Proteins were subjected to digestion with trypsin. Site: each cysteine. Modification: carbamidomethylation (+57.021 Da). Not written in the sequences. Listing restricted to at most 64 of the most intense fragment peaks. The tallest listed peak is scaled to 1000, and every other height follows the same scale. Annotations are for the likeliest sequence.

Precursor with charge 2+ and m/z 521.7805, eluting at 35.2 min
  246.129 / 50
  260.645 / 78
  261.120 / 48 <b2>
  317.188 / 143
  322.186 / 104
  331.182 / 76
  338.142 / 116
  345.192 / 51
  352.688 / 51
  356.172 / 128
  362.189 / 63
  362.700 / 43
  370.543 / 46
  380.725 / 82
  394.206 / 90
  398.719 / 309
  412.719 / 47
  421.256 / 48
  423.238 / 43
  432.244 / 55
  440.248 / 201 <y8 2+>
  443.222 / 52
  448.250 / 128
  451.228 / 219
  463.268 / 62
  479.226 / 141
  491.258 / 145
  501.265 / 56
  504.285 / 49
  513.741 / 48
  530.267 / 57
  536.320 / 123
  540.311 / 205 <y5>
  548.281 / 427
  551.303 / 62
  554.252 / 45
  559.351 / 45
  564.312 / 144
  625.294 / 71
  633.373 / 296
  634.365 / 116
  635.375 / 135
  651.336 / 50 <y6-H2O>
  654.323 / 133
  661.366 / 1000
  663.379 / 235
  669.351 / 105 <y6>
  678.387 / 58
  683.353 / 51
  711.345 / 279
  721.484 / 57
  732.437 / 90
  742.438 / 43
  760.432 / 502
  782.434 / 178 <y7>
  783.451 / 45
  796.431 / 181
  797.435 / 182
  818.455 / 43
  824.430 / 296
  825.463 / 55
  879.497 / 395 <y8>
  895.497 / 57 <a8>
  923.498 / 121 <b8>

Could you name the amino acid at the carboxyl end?
Threonine, i.e. T.

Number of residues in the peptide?
9 residues in total.

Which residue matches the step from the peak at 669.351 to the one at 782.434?
The gap equals 113.083 and corresponds to leucine or isoleucine (L/I), which has a residue mass of 113.084.

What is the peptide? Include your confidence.
YPIEHGIIT - 0.99

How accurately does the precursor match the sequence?
Since the calculated m/z is 521.7820, the error works out to -2.9 ppm.